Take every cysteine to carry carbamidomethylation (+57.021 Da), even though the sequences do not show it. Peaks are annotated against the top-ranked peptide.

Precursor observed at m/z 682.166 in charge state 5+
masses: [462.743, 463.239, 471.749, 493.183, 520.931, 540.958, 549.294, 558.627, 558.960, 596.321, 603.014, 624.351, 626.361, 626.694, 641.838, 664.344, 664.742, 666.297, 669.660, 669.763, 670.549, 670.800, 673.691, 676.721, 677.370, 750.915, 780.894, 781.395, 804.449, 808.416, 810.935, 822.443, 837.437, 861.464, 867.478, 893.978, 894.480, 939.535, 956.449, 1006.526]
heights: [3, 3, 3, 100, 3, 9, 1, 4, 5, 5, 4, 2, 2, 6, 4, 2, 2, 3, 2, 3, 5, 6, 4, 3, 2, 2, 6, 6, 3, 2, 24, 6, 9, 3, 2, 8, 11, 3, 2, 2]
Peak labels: 677.370 y6, 471.749 y8^2+ +QH, 641.838 y11^2+ +PKD, 810.935 y14^2+ +PQI, 540.958 y14^3+, 867.478 y15^2+ +L, 780.894 b14^2+, 520.931 b14^3+, 837.437 b15^2+ +L, 558.627 b15^3+, 893.978 b16^2+ +L, 596.321 b16^3+, 1006.526 b18^2+ +PQ, 822.443 b22^3+, 463.239 y8-17^2+, 558.960 b15^3+ M+1, 781.395 b14^2+ M+1, 894.480 b16^2+ M+1
Rank 1: KARISRGELDSAM[Oxidation]ELLPQIPKDQHNAVARF, probability 60%; alternatively other, probability 40%
Neutral mass: 3405.794 Da

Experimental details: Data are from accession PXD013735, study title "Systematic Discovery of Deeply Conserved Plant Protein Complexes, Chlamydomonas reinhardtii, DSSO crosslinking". Sample source (organism): Chlamydomonas reinhardtii. Recorded for this sample: run type: fraction series; strain: UTEX 90; material: whole-cell native extract; treatment: DSSO crosslinking (0.5 mM, 1 hour); extract: size exclusion chromatography fraction of native extract; fraction: SEC fraction 14. Peptides were generated by digestion with chymotrypsin. Note that the data were acquired on Orbitrap Fusion Lumos with CID fragmentation.